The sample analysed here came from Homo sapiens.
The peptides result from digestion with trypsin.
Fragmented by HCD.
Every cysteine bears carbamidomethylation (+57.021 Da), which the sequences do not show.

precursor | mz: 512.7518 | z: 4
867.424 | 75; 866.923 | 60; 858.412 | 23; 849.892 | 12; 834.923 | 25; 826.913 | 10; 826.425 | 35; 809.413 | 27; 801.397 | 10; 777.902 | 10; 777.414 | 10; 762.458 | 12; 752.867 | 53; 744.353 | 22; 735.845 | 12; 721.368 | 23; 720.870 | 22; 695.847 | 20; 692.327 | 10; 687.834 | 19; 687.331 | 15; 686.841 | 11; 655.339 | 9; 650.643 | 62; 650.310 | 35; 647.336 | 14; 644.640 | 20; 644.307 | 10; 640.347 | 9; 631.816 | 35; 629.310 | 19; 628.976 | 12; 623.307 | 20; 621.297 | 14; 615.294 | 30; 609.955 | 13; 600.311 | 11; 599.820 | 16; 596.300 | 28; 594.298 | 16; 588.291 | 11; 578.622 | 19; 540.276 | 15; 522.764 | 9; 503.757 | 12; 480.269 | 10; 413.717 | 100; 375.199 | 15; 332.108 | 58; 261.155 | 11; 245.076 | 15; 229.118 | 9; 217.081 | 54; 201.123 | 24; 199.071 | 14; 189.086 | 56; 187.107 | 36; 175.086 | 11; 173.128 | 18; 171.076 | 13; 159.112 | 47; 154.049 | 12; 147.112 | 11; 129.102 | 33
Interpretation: VSEDLNQAFKEM(ox)HKNNK
Assignment confidence: very strong, 99%
Calculated mass: 2046.9793 Da | Precursor mass error: -0.6 ppm | Intensity explained: 56% | Cleavages seen: 13 of 16 | Measured neutral mass: 2046.978 Da | Residues the ladder does not order: K10-M12, H13-K14
Peak assignments: y1 +K 147.112; y2 +N 261.155; y3 +N 375.199; y5 +HK 640.347; y8^2+ +KEM(ox) 522.764; y9^2+ +F 596.300; y10^2+ +A 631.816; y11^2+ +Q 695.847; y12^2+ +N 752.867; y13^2+ +L 809.413; y14^2+ +D 866.923; y15^3+ +E 621.297; y16^3+ +S 650.310; b2 +VS 187.107; y1-18 129.102; y10-64^2+ 599.820; y10-17^2+ 623.307; y11-18^2+ 686.841; y11-17^2+ 687.331; y12-64^2+ 720.870; y12-17^2+ 744.353; y13-64^2+ 777.414; y14-64^2+ 834.923; y14-17^2+ 858.412; a2 159.112; SED internal 332.108; y16^3+ iso1 650.643; y11-17^2+ iso1 687.834; y12-64^2+ iso1 721.368; y14^2+ iso1 867.424